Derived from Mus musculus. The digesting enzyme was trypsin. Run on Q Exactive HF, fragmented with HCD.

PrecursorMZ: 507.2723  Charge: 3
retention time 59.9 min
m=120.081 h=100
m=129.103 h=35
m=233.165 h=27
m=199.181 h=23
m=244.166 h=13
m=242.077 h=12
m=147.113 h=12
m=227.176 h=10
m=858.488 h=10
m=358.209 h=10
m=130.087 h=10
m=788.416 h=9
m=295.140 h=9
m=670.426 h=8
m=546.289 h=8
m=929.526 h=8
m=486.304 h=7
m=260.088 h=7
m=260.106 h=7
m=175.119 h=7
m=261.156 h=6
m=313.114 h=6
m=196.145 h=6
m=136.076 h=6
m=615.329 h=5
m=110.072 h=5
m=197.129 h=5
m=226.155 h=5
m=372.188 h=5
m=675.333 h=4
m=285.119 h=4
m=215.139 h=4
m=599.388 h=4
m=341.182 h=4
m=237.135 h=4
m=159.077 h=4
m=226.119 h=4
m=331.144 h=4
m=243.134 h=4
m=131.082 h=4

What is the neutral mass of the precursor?
1518.795 Da, the result of (m/z minus 1.00728) times 3.

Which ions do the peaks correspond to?
147.113 is y1 +K; 244.166 is y2 +P; 358.209 is y3 +N; 486.304 is y4 +K; 599.388 is y5 +I; 670.426 is y6 +A; 858.488 is y8 +GM; 929.526 is y9 +A; 129.103 is y1-H2O; 130.087 is y1-NH3; 226.155 is y2-H2O; 341.182 is y3-NH3; 233.165 is a2; 131.082 is internal SA-CO; 159.077 is internal SA; 242.077 is internal GDS-H2O; 260.088 is internal GDS; 260.106 is internal AGM; 331.144 is internal AAGM; 120.081 is Imm-F

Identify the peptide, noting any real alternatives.
FLGDSAAGMAIKNPK [0.99]

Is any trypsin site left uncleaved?
missed=1; after K12.

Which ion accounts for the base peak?
m/z 120.081 corresponds to Imm-F, i.e. the immonium ion of phenylalanine.

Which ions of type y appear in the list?
y1, y2, y3, y4, y5, y6, y8 and y9.